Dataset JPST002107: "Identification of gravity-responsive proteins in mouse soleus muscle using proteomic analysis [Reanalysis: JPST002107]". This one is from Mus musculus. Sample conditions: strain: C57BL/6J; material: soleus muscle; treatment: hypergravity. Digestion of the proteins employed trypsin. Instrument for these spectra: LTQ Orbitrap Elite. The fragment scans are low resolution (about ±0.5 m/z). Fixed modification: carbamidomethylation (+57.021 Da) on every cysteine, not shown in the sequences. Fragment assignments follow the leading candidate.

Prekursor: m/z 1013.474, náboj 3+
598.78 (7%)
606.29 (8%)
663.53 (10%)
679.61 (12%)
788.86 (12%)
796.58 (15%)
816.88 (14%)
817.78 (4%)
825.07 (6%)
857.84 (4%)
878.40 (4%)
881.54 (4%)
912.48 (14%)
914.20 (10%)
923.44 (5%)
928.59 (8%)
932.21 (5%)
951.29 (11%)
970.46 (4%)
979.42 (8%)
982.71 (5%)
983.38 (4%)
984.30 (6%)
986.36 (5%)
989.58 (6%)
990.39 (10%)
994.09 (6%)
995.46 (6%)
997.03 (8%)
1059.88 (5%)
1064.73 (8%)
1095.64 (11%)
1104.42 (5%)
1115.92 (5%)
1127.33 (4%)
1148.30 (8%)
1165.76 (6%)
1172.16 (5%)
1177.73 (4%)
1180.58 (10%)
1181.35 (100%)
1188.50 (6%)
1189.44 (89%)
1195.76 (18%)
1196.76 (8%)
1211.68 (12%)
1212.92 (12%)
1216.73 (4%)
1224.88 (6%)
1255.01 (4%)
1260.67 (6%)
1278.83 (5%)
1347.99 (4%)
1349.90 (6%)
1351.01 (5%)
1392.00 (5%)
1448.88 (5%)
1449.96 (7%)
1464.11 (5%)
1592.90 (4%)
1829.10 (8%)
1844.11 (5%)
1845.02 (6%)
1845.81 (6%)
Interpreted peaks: -
Possible identities: unidentified
Neutral mass: 3037.400 Da